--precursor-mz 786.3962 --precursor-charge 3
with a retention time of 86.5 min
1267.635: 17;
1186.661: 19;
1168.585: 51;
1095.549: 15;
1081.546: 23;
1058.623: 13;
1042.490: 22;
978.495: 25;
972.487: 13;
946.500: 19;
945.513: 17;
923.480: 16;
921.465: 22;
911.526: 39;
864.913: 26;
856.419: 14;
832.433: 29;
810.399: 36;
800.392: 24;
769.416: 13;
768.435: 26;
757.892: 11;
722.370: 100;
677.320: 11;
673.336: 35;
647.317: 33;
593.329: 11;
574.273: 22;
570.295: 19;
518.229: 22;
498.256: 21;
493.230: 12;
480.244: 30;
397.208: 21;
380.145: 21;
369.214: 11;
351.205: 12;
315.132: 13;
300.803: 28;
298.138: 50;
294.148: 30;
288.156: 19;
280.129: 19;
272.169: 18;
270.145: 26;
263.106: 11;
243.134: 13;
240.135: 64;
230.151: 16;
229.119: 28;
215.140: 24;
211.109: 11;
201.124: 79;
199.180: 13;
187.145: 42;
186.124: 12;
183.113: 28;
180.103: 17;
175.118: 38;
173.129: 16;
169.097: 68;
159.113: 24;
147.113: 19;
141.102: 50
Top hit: EVSVTIESSGTVSGTLHVNNGNR
Posterior probability: 99%
Close rivals: -
Modified residues: none
Elemental formula: C96H161N31O38
Theoretical neutral mass: 2356.1619 Da
Error: +2.1 ppm
Intensity explained: 34%
Cleavages seen: 12 of 22
Neutral mass: 2356.167 Da
Fragment annotation:
175.118 → y1 +R
574.273 → y5
673.336 → y6 +V
810.399 → y7 +H
923.480 → y8 +L
1081.546 → y10 +GT
1168.585 → y11 +S
1267.635 → y12 +V
800.392 → y16 2+
864.913 → y17 2+ +E
921.465 → y18 2+ +I
229.119 → b2 +EV
856.419 → y17-NH3 2+
211.109 → b2-H2O
298.138 → b3-H2O
397.208 → b4-H2O
498.256 → b5-H2O
201.124 → a2
288.156 → a3

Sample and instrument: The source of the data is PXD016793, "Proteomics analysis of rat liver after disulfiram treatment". The sample was taken from Rattus norvegicus. The sample: strain: Sprague-Dawley; material: liver; treatment: disulfiram; dose: 100 mg/kg body weight; medium: standard diet; time: 12 weeks. Cleavage enzyme: trypsin. Which instrument and fragmentation? Q Exactive and HCD.